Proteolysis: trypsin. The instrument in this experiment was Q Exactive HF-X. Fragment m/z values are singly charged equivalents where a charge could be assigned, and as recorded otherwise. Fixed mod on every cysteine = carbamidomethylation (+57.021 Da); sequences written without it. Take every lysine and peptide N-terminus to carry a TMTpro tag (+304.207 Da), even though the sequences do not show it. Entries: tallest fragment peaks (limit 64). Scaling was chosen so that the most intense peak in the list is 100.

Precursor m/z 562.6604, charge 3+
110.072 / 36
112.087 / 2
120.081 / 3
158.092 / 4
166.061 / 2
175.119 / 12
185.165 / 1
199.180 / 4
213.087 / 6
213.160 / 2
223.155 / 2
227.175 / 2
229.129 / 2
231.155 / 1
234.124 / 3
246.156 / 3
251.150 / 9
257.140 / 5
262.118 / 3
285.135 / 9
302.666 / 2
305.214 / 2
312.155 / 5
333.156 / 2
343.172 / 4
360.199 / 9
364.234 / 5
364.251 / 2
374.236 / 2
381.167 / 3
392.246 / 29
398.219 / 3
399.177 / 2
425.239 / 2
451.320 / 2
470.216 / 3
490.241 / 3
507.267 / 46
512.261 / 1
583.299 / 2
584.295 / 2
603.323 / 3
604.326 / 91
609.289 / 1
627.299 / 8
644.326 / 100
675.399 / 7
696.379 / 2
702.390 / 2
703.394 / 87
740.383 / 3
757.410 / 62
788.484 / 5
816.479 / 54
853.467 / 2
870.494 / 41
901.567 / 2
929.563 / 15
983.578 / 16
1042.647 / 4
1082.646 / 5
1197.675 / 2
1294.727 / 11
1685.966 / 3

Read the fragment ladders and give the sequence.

Taking the precursor at m/z 562.6604 with its charge of 3+, we get a neutral mass of 1684.959 Da.

y-ion ladder, read starting at the C-terminus, from H2O plus a proton (19.018):
y1 175.119: +156.101 = R
y2 246.156: +71.037 = A
y3 360.199: +114.043 = N
y4 507.267: +147.068 = F
y5 644.326: +137.059 = H
y6 757.410: +113.084 = L/I
y7 870.494: +113.084 = L/I
y8 983.578: +113.084 = L/I
y9 1082.646: +99.068 = V
y10 1197.675: +115.029 = D
y11 1294.727: +97.052 = P
Beyond the last y ion, up to the whole peptide (MH+): 391.24 = S with the terminal +304.21

Beginning at a proton (1.007), read the b ions from the N-terminus:
b1 392.246: +391.239 = S with the terminal +304.21
b3 604.326: +212.080 = maybe D + P; order not shown
b4 703.394: +99.068 = V
b5 816.479: +113.085 = L/I
b6 929.563: +113.084 = L/I
b7 1042.647: +113.084 = L/I

The peptide SPDVLLLHFNAR is the match, with a theoretical mass of 1684.959 Da. Telling L from I takes more than these masses.

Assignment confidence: very high, 99%
Fragment ions: 175.119 y1; 246.156 y2; 360.199 y3; 507.267 y4; 644.326 y5; 757.410 y6; 870.494 y7; 983.578 y8; 1082.646 y9; 1197.675 y10; 1294.727 y11; 392.246 b1; 604.326 b3; 703.394 b4; 816.479 b5; 929.563 b6; 1042.647 b7; 158.092 y1-NH3; 229.129 y2-NH3; 343.172 y3-NH3; 490.241 y4-NH3; 627.299 y5-NH3; 740.383 y6-NH3; 853.467 y7-NH3; 364.251 a1; 675.399 a4; 788.484 a5; 901.567 a6; 1685.966 p; 185.165 VL-CO internal; 199.180 LL-CO internal; 213.087 PD internal; 213.160 VL internal; 223.155 LH-CO internal; 227.175 LL internal; 234.124 FN-CO internal; 251.150 LH internal; 257.140 HF-CO internal; 262.118 FN internal; 285.135 HF internal; 312.155 PDV internal; 333.156 FNA internal; 364.234 LLH internal; 398.219 LHF internal; 399.177 HFN internal; 425.239 PDVL internal; 470.216 HFNA internal; 512.261 LHFN internal; 110.072 Imm-H; 112.087 Imm-R-NH3; 120.081 Imm-F; 305.214 intact tag